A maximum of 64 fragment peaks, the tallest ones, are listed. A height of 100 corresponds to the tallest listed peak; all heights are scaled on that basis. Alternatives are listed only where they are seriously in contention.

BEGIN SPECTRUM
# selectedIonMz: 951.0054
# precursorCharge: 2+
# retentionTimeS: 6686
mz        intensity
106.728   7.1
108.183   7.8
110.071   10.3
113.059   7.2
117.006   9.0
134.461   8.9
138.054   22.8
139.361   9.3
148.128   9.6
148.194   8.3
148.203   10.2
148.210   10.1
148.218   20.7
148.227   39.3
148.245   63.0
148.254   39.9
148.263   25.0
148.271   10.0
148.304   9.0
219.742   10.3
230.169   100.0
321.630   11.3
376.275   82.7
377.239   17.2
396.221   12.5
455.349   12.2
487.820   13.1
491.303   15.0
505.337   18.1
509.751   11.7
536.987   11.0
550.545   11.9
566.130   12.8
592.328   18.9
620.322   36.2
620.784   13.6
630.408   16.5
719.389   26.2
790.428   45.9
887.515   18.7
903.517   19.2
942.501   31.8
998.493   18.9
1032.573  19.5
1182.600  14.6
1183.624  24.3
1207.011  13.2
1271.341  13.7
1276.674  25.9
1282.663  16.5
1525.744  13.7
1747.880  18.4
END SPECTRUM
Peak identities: 376.275: y1; 491.303: y2; 998.493: y6; 1182.600: y8; 377.239: b1; 620.322: b3; 719.389: b4; 790.428: b5; 903.517: b6; 1525.744: b11; 592.328: a3; 942.501: parent-NH3++; 230.169: tag ion
Likeliest peptide: [+229.1629]-FNEVAIQYSEDK[+229.1629] - firm
Molecular formula: C80[13C]8H135N17[15N]2O27
Monoisotopic mass: 1899.9984 Da
Bond coverage: 7 of 11
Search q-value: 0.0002
Source protein: Peptidyl-prolyl cis-trans isomerase (A0ABI7Y8S3)
Position in protein: 3-14
Taxon: Felis catus
Residues the ladder does not order: N2-E3, Q7-E10

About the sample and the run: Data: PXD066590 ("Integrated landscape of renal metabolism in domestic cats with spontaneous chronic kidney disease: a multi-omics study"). Species: Felis catus. Experimental condition: material: kidney cortex. The sample was digested using trypsin. MS instrument: Orbitrap Fusion Lumos.